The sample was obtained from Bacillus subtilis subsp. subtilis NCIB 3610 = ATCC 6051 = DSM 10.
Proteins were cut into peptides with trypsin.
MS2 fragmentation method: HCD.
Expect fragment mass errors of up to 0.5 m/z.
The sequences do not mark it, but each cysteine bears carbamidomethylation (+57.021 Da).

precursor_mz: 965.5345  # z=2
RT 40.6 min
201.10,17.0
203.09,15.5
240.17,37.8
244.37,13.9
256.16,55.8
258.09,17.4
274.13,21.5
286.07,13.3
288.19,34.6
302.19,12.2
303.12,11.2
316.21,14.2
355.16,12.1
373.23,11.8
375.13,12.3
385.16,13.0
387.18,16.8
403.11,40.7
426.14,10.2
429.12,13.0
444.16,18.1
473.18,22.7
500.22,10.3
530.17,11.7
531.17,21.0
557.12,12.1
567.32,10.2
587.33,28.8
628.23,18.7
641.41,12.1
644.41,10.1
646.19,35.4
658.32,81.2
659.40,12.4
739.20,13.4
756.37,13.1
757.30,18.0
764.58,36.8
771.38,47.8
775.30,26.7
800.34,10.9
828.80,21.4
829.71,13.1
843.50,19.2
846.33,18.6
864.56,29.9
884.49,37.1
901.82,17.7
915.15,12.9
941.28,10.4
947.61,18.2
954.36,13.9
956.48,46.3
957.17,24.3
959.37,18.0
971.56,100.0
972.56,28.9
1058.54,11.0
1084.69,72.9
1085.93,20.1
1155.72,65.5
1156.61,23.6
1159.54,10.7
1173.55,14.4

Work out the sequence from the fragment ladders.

Precursor at m/z 965.5345 and 2+, hence neutral mass 1929.054 Da.

y fragments, read from the C-terminus, starting with one water and one proton (19.018):
y2 303.12: +284.10 = perhaps F + H, or H + M(+15.99), or K/Q + R (order unknown)
y4 473.18: +170.06 = perhaps A + V, or G + L/I (order unknown)
y5 587.33: +114.15 = N
y6 658.32: +70.99 = A
y7 771.38: +113.06 = L/I
y8 884.49: +113.11 = L/I
y9 971.56: +87.07 = S
y10 1084.69: +113.13 = L/I
y11 1155.72: +71.03 = A
Difference between MH+ and the last y ion: 774.34 = a gap (residues unknown)

b series (read from the N-terminus; start 1.007, a proton):
b2 203.09: +202.08 = perhaps A + M, or D + S, or T + T (order unknown)
b3 274.13: +71.04 = A
b4 403.11: +128.98 = E
b5 531.17: +128.06 = K/Q
b6 646.19: +115.02 = D
b7 775.30: +129.11 = E
b8 846.33: +71.03 = A
b9 959.37: +113.04 = L/I
b11 1159.54: +200.17 = perhaps A + E, or L/I + S, or T + V (order unknown)

Partial sequence: [202.08 Da]AE(K/Q)DEALSLLAN[170.06 Da][284.10 Da]. Leu and Ile weigh the same, so both are written L.

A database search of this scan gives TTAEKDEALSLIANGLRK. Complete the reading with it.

202.08 Da is TT, whose residues add up to 202.095.
170.06 Da is GL, whose residues add up to 170.106.
284.10 Da is RK, whose residues add up to 284.196.
The peptide's calculated mass is 1929.053 Da.

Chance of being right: 99%
Annotation: y2 +RK = 303.12 | y4 +GL = 473.18 | y5 +N = 587.33 | y6 +A = 658.32 | y7 +I = 771.38 | y8 +L = 884.49 | y9 +S = 971.56 | y10 +L = 1084.69 | y11 +A = 1155.72 | y14++ +KDE = 764.58 | y16++ +AE = 864.56 | y17++ +T = 915.15 | b2 +TT = 203.09 | b3 +A = 274.13 | b4 +E = 403.11 | b5 +K = 531.17 | b6 +D = 646.19 | b7 +E = 775.30 | b8 +A = 846.33 | b9 +L = 959.37 | b11 +SL = 1159.54 | b3-H2O = 256.16 | b4-H2O = 385.16 | b6-H2O = 628.23 | b7-H2O = 757.30 | a4 = 375.13 | p-H2O++ = 956.48 | y6 iso1 = 659.40 | y9 iso1 = 972.56 | y11 iso1 = 1156.61